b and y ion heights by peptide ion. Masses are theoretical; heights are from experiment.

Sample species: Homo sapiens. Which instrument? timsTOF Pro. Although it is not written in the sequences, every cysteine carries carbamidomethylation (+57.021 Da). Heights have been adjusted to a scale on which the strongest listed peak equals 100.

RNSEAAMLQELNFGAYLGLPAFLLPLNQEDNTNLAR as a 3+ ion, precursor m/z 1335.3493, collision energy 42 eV
487.226 17 b4
692.844 52 y12²⁺
963.508 34 y17²⁺
983.478 24 b18²⁺
1040.020 100 b19²⁺
1048.560 25 y19²⁺
1197.599 41 b22²⁺
1243.610 24 b11
1254.141 24 b23²⁺
1310.683 4 b24²⁺
1384.682 22 y12
1497.766 10 y13
1601.324 4 b29²⁺

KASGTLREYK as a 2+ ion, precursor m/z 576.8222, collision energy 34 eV
310.176 72 y2
558.325 99 b6
708.404 91 y5
843.468 93 b8
866.473 82 y7
953.505 78 y8
1006.532 57 b9
1024.542 100 y9

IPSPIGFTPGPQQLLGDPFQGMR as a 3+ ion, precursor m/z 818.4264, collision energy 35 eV
363.181 58 y3
368.184 63 y6²⁺
395.229 39 b4
508.313 45 b5
510.750 46 y9²⁺
565.334 7 b6
638.308 33 y5
712.403 59 b7
735.361 91 y6
813.451 51 b8
820.914 89 y15²⁺
850.388 33 y7
871.438 62 y16²⁺
907.409 100 y8
967.525 38 b10
1020.493 43 y9
1133.577 34 y10
1261.636 48 y11
1320.695 53 b13
1546.863 7 b15

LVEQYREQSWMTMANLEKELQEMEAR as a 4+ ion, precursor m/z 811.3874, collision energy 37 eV
470.261 48 b4
506.239 54 y4
523.767 41 b8²⁺
567.283 69 b9²⁺
567.285 100 y9²⁺
631.806 58 y10²⁺
635.282 28 y5
660.323 74 b10²⁺
745.369 58 y12²⁺
763.340 88 y6
780.888 92 y13²⁺
846.408 64 y14²⁺
876.424 7 y7
896.932 86 y15²⁺
918.468 43 b7
962.452 64 y16²⁺
1005.467 49 y8
1046.526 58 b8
1055.490 71 b17²⁺
1055.492 64 y17²⁺
1099.008 42 y18²⁺
1119.538 66 b18²⁺
1133.559 55 b9
1133.562 32 y9
1184.059 62 b19²⁺
1305.609 61 y21²⁺
1319.638 38 b10

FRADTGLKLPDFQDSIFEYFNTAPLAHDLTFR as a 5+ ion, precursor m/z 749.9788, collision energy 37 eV
394.706 73 y6²⁺
430.225 92 y7²⁺
490.241 27 b4
535.293 72 y9²⁺
536.319 46 y4
550.317 86 b10²⁺
607.830 79 b11²⁺
648.310 37 b6
678.357 46 y12²⁺
745.394 56 b13²⁺
751.891 100 y13²⁺
761.394 13 b7
788.405 42 y6
859.442 35 y7
889.489 39 b8
902.965 30 b16²⁺
971.478 78 y16²⁺
972.526 22 y8
1002.573 15 b9
1069.579 6 y9

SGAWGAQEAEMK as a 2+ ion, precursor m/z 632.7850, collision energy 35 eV
402.177 54 b4
407.196 46 y3
459.199 28 b5
478.233 100 y4
607.276 69 y5
735.334 63 y6
806.371 56 y7
863.393 78 y8
1049.472 45 y9

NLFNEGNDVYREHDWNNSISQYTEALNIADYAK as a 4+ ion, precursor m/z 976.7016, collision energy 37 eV
496.240 67 y4
567.277 51 y5
604.812 86 y11²⁺
618.288 88 b5
680.361 35 y6
726.331 76 b12²⁺
750.372 100 y13²⁺
794.404 100 y7
893.947 85 y16²⁺
907.488 70 y8
945.414 59 b15²⁺
978.525 71 y9
1003.448 53 b9
1059.457 66 b17²⁺
1102.973 58 b18²⁺
1107.568 52 y10
1208.616 68 y11
1267.060 46 b21²⁺

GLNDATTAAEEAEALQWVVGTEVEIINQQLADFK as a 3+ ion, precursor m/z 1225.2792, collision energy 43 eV
294.181 100 y2
409.208 44 y3
471.220 76 b5
482.248 57 y8²⁺
593.329 61 y5
744.352 47 b8
963.489 65 y8
1073.475 43 b11

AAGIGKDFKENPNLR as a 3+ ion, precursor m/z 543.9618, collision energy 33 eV
402.246 39 y3
435.743 71 y7²⁺
498.303 48 b6
499.299 54 y4
509.272 63 b10²⁺
613.330 55 b7
613.342 65 y5
630.838 67 y10²⁺
659.349 64 y11²⁺
715.891 51 y12²⁺
742.384 33 y6
744.402 100 y13²⁺
779.920 34 y14²⁺
870.479 39 y7
888.494 55 b9
1017.536 16 b10
1017.548 57 y8
1132.575 45 y9

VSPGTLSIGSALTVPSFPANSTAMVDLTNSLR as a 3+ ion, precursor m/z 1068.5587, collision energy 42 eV
489.278 51 y4
590.326 35 y5
703.410 89 y6
755.430 45 b8
795.401 52 y15²⁺
818.437 100 y7
917.505 71 y8
960.978 37 y18²⁺
970.520 18 b11
1117.578 44 y21²⁺
1220.630 27 y11
1283.721 17 b14

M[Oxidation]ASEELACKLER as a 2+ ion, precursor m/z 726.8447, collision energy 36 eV
435.154 57 b4
564.197 29 b5
776.408 38 y6
889.492 100 y7
1018.535 53 y8

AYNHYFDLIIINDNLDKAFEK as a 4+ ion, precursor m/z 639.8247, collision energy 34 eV
369.195 7 y6²⁺
456.188 100 b7²⁺
494.261 74 y4
597.293 82 y10²⁺
622.356 54 y5
649.273 48 b5
653.836 76 y11²⁺
710.378 79 y12²⁺
737.383 48 y6
796.341 78 b6
850.467 38 y7
911.368 54 b7
964.510 15 y8
1024.452 49 b8
1079.537 28 y9

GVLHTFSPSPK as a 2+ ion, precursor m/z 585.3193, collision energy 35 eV
244.166 99 y2
407.240 68 b4
428.250 30 y4
508.288 64 b5
515.282 63 y5
655.356 39 b6
662.351 15 y6
742.388 33 b7
763.398 48 y7
900.457 100 y8
926.473 32 b9

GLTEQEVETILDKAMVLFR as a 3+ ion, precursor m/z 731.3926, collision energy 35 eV
272.160 44 b3
322.187 40 y2
432.760 74 y7²⁺
435.271 34 y3
490.273 62 y8²⁺
534.340 35 y4
653.881 46 y11²⁺
665.380 23 y5
718.403 43 y12²⁺
736.417 31 y6
767.937 38 y13²⁺
832.458 34 y14²⁺
864.512 47 y7
886.415 41 b8
896.487 83 y15²⁺
961.009 54 y16²⁺
979.539 20 y8
1011.532 100 y17²⁺
1092.623 19 y9